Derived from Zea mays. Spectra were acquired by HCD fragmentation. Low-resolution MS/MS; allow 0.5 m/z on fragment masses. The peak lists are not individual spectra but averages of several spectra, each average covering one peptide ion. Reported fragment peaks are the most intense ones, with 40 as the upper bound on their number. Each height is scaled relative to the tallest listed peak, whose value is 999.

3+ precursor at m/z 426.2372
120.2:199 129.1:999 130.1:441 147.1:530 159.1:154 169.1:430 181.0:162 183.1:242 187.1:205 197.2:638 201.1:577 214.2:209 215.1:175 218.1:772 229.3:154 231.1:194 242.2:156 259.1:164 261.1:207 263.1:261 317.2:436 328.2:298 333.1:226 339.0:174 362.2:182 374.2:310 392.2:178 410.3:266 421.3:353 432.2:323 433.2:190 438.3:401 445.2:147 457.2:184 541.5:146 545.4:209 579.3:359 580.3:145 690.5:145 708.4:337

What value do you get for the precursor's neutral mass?
By the relation M = (m/z − 1.00728) × 3, M is 1275.690 Da.

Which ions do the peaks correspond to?
120.2 -> immonium F, 129.1 -> y1-H2O, 147.1 -> y1, 159.1 -> y3++, 214.2 -> a2, 218.1 -> y2, 242.2 -> b2, 317.2 -> y3, 410.3 -> a4, 421.3 -> b4-NH3, 432.2 -> y4, 438.3 -> b4, 579.3 -> y5, 580.3 -> y5 iso1, 708.4 -> y6

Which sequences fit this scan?
KIPVMEFDVAK
Confidence in the match: 99%
Alternative assignments: nothing close